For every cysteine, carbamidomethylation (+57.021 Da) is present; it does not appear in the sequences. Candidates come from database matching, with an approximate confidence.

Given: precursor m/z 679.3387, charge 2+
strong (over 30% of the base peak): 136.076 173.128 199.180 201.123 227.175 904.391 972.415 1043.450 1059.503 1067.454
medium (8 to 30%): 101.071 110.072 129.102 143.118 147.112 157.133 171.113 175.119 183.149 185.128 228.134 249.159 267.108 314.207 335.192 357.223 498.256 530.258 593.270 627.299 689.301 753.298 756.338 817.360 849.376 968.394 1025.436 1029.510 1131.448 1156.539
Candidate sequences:
#1 SLIASEEEYSTK isolated at M+1 (prob. 90%)
Elemental formula: C58H93N13O24; Calculated mass: 1355.6456 Da; Share of listed intensity explained: 58%; Backbone bonds with an ion: 8 of 11; Observed mass: 1356.663 Da (M+1 peak); Order taken from the database: S1-L2, S5-E6, S10-T11
Annotation:
129.10  y1-H2O
136.08  imm Y
147.11  y1
157.13  int IA-CO
173.13  a2
185.13  int IA
199.18  int LI-CO
201.12  b2
227.18  int LI
314.21  b3
335.19  y3
498.26  y4
627.30  y5
756.34  y6
972.42  y8
1025.44  y9-H2O
1043.45  y9
1156.54  y10

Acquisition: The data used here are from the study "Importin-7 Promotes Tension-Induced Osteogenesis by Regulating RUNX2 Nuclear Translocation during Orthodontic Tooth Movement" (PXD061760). Source organism: Rattus norvegicus. Sample details: material: bone marrow mesenchymal stem cells (lysate); pull-down: IgG control; extract: immunoprecipitate. Proteins were digested with trypsin. Instrument: Q Exactive. Fragments with a clear isotope pattern were recalculated as singly charged ions.